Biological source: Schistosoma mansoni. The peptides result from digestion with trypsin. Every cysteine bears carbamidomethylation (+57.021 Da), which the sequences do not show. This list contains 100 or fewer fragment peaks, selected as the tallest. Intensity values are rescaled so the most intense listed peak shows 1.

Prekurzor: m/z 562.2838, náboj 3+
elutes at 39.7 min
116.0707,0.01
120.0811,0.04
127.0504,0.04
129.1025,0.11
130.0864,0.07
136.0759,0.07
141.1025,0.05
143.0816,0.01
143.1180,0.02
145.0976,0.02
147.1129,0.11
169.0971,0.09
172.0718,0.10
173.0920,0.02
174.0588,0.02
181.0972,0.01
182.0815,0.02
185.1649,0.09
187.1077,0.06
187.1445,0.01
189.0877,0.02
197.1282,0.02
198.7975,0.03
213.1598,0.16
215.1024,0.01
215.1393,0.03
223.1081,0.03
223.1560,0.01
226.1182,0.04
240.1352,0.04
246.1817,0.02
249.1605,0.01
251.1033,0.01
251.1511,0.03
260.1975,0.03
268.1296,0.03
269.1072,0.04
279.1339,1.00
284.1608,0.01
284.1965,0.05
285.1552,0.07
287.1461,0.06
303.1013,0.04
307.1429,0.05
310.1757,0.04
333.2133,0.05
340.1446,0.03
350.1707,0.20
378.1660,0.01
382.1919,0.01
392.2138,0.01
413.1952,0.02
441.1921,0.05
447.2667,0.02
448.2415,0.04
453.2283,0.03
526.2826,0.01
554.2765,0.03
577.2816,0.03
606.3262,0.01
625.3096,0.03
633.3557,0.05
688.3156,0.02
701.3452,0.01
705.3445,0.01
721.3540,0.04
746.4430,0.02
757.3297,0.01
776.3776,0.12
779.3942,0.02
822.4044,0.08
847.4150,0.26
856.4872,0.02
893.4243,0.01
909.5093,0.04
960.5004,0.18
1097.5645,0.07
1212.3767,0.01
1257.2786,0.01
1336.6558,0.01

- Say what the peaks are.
  - 147.1129: y1 +K
- 246.1817: y2 +V
- 333.2133: y3 +S
- 448.2415: y4 +D
- 577.2816: y5 +E
- 705.3445: y6 +Q
- 776.3776: y7 +A
- 847.4150: y8 +A
- 960.5004: y9 +L
- 1097.5645: y10 +H
- 172.0718: b2 +NG
- 285.1552: b3 +L
- 129.1025: y1-18
- 130.0864: y1-17
- 688.3156: y6-17
- 268.1296: b3-17
- 340.1446: int. AMH
- 382.1919: int. MHL
- 441.1921: int. TAMH
- 453.2283: int. AMHL

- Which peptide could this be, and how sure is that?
  NGLTAMHLAAQEDSVK (very strong, 99%)